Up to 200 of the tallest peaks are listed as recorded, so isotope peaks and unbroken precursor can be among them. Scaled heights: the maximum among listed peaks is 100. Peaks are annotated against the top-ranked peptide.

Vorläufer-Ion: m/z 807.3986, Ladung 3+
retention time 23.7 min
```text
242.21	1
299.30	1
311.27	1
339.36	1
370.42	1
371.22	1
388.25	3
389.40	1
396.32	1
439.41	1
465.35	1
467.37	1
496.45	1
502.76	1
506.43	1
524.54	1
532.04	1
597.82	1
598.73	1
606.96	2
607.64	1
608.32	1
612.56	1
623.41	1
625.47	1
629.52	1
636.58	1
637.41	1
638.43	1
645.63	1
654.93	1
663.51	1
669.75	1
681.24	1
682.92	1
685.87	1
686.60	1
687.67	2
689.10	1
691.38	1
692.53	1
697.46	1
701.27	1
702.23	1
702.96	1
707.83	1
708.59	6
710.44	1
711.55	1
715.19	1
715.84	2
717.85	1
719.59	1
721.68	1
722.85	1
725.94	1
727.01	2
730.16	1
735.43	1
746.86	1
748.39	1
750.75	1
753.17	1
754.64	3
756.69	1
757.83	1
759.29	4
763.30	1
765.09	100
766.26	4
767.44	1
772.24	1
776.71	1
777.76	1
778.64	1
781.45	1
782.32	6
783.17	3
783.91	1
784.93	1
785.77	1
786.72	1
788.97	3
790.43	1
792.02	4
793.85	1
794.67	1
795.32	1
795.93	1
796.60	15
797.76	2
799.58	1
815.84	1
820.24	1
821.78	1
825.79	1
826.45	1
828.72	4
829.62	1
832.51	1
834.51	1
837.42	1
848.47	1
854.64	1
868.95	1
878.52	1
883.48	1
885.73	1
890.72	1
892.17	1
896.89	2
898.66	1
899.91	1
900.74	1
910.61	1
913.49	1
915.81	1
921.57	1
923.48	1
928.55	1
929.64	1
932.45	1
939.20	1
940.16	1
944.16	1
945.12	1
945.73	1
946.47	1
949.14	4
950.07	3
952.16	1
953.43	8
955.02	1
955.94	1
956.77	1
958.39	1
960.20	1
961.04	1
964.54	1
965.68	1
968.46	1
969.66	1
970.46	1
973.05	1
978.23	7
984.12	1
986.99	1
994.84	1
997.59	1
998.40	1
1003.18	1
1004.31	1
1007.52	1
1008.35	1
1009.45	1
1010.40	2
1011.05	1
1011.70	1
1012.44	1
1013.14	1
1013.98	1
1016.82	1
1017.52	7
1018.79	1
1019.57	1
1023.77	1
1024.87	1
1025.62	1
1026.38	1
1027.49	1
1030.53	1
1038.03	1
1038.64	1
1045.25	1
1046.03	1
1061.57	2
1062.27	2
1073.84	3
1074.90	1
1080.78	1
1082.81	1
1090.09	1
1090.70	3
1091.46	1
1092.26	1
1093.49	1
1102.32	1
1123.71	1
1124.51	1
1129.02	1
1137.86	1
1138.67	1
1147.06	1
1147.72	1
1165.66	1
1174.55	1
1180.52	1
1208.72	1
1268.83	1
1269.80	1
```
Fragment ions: y4 = 388.25, y4 M+1 = 389.40, y13(2+) = 606.96, y25(3+) = 765.09, y18(2+) = 828.72, b20(2+) = 896.89, y20(2+) = 949.14, b24(2+) = 1073.84
Putative peptide: GAP(+15.99)GPAGP(+15.99)KGSP(+15.99)GEAGRP(+15.99)GEAGLP(+15.99)GAK (0.30); GAP(+15.99)GP(+15.99)AGPKGSP(+15.99)GEAGRP(+15.99)GEAGLP(+15.99)GAK (0.05)
The peaks do not settle the modification site.
Neutral mass: 2419.174 Da

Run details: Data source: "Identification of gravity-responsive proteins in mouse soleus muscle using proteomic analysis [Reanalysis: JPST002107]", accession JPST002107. The sample was obtained from Mus musculus. Sample conditions: strain: C57BL/6J; material: soleus muscle; treatment: hypergravity. The proteins underwent trypsin digestion. The experiment used LTQ Orbitrap Elite as its mass spectrometer. Low-resolution MS/MS; allow 0.5 m/z on fragment masses.